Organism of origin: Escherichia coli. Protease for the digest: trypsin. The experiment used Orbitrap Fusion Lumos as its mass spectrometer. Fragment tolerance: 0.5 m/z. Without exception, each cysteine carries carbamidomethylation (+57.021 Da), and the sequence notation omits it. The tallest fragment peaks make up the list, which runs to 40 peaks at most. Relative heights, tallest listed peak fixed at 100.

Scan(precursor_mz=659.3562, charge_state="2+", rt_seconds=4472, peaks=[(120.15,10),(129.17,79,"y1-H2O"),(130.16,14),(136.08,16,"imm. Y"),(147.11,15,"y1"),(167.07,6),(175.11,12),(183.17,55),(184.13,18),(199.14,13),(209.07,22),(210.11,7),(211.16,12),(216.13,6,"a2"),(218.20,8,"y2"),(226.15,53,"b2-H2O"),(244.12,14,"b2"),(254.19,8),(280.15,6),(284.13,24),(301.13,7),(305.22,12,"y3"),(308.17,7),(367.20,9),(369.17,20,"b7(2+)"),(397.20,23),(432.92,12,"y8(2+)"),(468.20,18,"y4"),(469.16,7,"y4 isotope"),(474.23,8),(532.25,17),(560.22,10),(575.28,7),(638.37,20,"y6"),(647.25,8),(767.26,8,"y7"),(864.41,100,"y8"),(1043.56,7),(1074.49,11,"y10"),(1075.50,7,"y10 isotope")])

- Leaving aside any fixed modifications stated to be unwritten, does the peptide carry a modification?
  Nope.

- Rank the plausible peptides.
  1. DKPIPEGLYSAK, probability 0.99

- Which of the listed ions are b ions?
  b2 and b7.